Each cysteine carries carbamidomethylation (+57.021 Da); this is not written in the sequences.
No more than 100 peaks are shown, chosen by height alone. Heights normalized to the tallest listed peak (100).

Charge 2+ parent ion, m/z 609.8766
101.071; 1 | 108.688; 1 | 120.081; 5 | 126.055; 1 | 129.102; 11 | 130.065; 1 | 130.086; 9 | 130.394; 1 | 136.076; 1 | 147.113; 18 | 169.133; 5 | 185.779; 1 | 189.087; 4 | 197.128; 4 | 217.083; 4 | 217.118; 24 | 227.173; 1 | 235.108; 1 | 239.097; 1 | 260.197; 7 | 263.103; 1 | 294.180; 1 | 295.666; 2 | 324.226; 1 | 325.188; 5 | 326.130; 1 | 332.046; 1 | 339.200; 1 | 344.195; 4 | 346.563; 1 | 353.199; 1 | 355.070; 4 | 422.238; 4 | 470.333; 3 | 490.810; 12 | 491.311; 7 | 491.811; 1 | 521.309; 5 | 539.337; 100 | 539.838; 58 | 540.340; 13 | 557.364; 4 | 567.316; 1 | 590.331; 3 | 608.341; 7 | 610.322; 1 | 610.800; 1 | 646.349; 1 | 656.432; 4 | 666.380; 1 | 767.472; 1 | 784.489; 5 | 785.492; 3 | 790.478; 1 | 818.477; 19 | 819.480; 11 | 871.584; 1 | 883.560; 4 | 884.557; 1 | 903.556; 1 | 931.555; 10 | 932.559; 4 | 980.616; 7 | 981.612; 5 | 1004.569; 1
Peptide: [Acetyl]-VPPVQVSPLIK, probability 99%
Calculated monoisotopic mass: 1217.7384 Da
Error: +0.2 ppm
Peak assignments: 101.071: Imm-Q, 129.102: y1-H2O+, 130.086: y1-NH3+, 147.113: y1+, 169.133: int(PV-CO), 197.128: int(PV), 227.173: int(LI), 260.197: y2+, 294.180: int(PPV), 324.226: int(PLI), 325.188: int(PVQ), 422.238: int(PPVQ), 470.333: y4+, 490.810: y9++, 491.311: y9++ 13C, 491.811: y9++ 13C2, 521.309: int(PPVQV), 539.337: y10++, 539.838: y10++ 13C, 540.340: y10++ 13C2, 557.364: y5+, 608.341: int(PPVQVS), 656.432: y6+, 767.472: y7-NH3+, 784.489: y7+, 785.492: y7+ 13C, 883.560: y8+, 884.557: y8+ 13C, 980.616: y9+, 981.612: y9+ 13C

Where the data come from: Taxonomy: Homo sapiens. Recorded for this sample: method: Q Exactive, LC-MS/MS. Digestion protease: trypsin. MS/MS fragmentation: HCD.